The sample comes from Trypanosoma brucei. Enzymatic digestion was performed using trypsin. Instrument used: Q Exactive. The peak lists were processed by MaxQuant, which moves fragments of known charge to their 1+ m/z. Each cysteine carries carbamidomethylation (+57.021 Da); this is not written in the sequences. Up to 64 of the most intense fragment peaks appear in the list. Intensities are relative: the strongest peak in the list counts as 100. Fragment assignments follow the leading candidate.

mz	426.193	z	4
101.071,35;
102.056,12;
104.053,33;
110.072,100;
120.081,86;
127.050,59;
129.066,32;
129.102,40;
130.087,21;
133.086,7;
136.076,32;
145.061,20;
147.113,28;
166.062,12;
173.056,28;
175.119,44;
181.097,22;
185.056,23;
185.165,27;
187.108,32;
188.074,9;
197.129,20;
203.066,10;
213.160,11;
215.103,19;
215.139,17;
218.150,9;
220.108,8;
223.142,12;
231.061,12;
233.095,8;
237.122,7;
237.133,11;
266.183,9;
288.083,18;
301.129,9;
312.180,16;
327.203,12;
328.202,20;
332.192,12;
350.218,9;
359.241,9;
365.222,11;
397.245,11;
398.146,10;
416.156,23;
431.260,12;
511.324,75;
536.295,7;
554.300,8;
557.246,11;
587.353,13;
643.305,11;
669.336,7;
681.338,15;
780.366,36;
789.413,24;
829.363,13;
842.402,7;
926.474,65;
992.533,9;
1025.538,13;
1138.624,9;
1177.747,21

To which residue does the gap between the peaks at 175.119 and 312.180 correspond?
Spacing 137.061 -> histidine (H), residue mass 137.059.

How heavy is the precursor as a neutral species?
By the relation M = (m/z − 1.00728) × 4, M is 1700.743 Da.

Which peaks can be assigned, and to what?
- y1, 175.119
- y2, 312.180
- y4, 554.300
- y5, 669.336
- y6, 829.363
- y8²⁺, 557.246
- y4-H2O, 536.295
- a2, 233.095
- Q immonium, 101.071
- E immonium, 102.056
- M immonium, 104.053
- H immonium, 110.072
- F immonium, 120.081

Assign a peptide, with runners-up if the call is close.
{"MELSQHFCDELHR": "99%"}

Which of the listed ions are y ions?
y1, y2, y4, y5, y6 and y8.

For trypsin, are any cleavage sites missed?
Count: 0.

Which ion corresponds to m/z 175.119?
mz=175.119; ion=y1; description=the last residue (R), charge 1+